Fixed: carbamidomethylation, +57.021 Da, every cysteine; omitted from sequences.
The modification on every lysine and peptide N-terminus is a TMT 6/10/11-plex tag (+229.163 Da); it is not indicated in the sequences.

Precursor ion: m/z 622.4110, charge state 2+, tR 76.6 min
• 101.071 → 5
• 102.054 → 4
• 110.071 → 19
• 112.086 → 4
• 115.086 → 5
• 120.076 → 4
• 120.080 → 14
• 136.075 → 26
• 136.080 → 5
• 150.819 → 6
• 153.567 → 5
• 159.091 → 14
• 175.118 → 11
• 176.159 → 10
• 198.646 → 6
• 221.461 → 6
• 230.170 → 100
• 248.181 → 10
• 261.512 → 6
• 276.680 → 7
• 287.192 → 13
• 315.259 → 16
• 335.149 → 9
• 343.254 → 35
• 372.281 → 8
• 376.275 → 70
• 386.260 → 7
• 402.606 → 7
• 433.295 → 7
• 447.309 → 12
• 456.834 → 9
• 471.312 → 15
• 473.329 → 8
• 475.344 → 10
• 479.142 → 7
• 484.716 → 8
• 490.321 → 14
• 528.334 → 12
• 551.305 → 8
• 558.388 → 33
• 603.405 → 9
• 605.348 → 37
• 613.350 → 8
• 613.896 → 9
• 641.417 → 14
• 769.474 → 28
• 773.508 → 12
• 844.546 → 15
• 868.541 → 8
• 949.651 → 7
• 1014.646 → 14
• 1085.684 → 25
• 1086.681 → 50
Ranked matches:
* GLAGLQVK: 0.99
Modified residues: only the fixed ones
Elemental formula: C51[13C]8H104N12[15N]2O14
Monoisotopic mass: 1242.8066 Da
Precursor mass error: +0.7 ppm
Intensity explained: 40%
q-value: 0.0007
Residues whose order the peaks leave open: none
Annotated peaks: 101.071 = immonium Q, 230.170 = cleaved tag, 287.192 = b1, 372.281 = a2, 376.275 = y1, 471.312 = b3, 475.344 = y2, 528.334 = b4, 603.405 = y3, 613.896 = p-NH3^2, 641.417 = b5, 769.474 = b6, 773.508 = y5, 844.546 = y6, 868.541 = b7

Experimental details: This sample is of Felis catus origin. The digesting enzyme was trypsin. Spectra from Orbitrap Fusion Lumos.